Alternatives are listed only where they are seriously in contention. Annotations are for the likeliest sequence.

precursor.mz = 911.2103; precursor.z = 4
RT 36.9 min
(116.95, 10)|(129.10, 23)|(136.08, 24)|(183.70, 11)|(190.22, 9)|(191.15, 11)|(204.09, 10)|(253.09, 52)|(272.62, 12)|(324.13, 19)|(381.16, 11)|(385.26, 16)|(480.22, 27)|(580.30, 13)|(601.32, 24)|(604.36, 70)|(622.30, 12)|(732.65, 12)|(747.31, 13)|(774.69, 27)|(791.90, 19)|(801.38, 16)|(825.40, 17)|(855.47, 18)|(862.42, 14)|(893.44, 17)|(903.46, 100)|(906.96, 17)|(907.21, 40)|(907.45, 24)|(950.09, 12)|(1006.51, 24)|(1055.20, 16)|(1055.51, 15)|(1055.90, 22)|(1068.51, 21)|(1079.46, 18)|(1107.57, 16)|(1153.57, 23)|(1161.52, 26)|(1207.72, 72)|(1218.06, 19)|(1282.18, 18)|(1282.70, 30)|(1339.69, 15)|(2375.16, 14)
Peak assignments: 385.26 -> y3 +PIR, 1207.72 -> y11, 604.36 -> y11++, 253.09 -> b2 +DH, 324.13 -> b3 +A, 381.16 -> b4 +G, 480.22 -> b5 +V, 1079.46 -> b10, 1161.52 -> b20++, 774.69 -> b20+++, 1218.06 -> b21++ +I, 906.96 -> precursor-NH3++++, 136.08 -> imm(Y), 907.21 -> precursor-NH3++++ iso1
ID: DHAGVGTYYDPYDAHRIFDQIPEGALNIKPIR 0.90
Share of listed intensity explained: 42%; Source protein: sulfate adenylyltransferase (SAMN02745219_03055, A0A1M6L4S9); Neutral mass: 3640.812 Da

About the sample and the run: The material is from Desulfofundulus sp. TPOSR. Sample details: strain: TPOSR (DSM 110707); genome: GCF_011393055.1; material: cells; treatment: lactate (20 mM) as electron donor; time: mid-exponential phase. Protease used: trypsin. The instrument was Orbitrap Exploris 480, and the fragmentation method was HCD.